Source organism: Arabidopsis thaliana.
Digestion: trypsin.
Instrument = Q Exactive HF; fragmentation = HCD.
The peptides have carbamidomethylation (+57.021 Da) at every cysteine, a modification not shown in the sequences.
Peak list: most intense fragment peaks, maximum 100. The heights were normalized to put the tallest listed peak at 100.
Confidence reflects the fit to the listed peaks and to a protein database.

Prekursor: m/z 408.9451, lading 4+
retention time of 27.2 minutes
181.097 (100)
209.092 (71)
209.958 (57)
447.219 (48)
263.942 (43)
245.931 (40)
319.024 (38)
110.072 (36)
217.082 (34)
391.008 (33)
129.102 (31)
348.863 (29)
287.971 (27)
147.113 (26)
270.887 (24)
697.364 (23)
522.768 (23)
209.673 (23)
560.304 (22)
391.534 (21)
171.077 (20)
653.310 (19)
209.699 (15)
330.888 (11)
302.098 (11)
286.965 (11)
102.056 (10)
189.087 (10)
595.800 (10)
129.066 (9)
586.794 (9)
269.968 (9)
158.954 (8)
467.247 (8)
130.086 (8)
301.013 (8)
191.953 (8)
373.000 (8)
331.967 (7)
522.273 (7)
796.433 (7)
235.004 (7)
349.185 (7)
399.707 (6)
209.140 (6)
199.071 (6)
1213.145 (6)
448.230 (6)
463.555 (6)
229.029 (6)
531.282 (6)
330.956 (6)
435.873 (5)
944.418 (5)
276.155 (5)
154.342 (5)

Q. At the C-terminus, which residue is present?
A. Lysine, i.e. K.

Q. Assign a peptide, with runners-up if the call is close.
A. EPTDEQHVHIGNEK
Assignment confidence: 0.99

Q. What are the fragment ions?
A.
mz,ion
102.056,a1
110.072,H immonium
129.102,y1-18
130.086,y1-17
147.113,y1
209.092,b2-18
276.155,y2
349.185,y6^2
435.873,y11^3
447.219,y4
467.247,y8^2
522.273,y9-18^2
522.768,y9-17^2
531.282,y9^2
560.304,y5
586.794,y10-18^2
595.800,y10^2
653.310,y11^2
697.364,y6
796.433,y7

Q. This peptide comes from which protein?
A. Zinc finger PHD-type domain-containing protein (AN1_LOCUS1604, A0A654E9T6), residues 202 to 215 (shared; other genes: 3).

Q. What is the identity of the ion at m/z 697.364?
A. That peak, m/z 697.364, is y6: the last 6 residues (HIGNEK), charge 1+.

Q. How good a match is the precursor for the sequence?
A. Error -1.6 ppm vs. calculated m/z 408.9458.